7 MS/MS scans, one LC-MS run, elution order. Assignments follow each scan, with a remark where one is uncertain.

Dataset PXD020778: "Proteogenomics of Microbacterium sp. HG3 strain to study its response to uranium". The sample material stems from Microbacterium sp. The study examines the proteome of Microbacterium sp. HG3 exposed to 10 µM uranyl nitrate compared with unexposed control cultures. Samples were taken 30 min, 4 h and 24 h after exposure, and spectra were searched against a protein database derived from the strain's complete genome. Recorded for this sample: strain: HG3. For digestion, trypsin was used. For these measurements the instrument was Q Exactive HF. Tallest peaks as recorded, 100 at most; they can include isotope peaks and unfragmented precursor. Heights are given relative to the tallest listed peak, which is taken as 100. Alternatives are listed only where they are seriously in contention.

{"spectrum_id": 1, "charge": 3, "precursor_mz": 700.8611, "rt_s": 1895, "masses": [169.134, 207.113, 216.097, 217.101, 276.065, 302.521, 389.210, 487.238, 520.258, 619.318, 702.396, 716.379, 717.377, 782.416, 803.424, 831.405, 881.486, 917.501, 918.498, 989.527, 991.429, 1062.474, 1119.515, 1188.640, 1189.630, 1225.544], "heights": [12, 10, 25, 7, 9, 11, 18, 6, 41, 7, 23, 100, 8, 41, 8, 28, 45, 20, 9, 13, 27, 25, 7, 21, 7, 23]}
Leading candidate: unidentified

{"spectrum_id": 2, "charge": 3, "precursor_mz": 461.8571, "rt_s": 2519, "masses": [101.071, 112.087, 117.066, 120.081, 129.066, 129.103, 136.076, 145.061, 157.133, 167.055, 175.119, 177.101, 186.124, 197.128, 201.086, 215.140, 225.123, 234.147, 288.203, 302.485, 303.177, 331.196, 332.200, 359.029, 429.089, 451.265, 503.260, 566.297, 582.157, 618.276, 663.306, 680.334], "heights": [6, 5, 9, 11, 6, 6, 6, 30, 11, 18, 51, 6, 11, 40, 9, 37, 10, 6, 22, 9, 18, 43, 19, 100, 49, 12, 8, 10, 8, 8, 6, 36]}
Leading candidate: unidentified

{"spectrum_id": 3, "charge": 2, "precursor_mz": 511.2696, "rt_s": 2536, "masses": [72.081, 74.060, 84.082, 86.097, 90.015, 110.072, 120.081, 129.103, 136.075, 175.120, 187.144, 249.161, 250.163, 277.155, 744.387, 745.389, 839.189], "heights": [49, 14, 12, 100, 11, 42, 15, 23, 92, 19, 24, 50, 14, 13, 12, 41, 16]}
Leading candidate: no peptide assigned

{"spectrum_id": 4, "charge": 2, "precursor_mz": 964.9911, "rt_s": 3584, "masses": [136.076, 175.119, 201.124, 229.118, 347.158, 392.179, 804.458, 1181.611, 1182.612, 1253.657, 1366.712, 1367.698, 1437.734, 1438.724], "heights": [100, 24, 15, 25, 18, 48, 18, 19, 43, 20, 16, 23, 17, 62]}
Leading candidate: DLYVANAYVDEGTTLKR with an M+1 precursor (90%)
Backbone bonds with an ion: 6 of 16
Matched peaks: 175.119 y1, 804.458 y7, 1181.611 y10, 1437.734 y13, 229.118 b2, 392.179 b3, 201.124 a2, 136.076 immonium Y, 1182.612 y10+i

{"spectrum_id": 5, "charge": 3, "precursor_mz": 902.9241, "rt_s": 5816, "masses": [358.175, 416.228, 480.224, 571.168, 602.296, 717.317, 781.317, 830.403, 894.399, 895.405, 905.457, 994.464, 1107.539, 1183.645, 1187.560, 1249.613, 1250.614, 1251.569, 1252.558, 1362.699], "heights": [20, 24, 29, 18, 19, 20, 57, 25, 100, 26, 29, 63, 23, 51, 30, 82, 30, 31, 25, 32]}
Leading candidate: none found

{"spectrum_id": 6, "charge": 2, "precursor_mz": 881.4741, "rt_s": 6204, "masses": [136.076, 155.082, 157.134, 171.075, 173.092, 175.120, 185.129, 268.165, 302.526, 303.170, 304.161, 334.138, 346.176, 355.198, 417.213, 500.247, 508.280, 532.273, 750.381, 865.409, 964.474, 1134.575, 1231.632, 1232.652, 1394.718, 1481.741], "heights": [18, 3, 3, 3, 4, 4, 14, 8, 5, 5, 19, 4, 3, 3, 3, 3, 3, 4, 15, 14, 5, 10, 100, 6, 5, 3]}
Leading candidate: none found

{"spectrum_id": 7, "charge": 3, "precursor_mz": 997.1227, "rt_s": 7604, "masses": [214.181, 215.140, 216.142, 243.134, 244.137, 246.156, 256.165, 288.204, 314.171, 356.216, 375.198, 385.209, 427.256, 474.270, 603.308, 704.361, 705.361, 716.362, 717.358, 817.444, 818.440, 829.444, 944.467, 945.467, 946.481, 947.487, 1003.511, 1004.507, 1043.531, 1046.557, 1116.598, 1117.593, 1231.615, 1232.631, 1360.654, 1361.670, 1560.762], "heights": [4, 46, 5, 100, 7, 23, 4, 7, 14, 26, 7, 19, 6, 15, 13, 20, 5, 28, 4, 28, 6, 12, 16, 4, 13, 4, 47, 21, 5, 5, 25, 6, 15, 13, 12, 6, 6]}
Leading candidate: unknown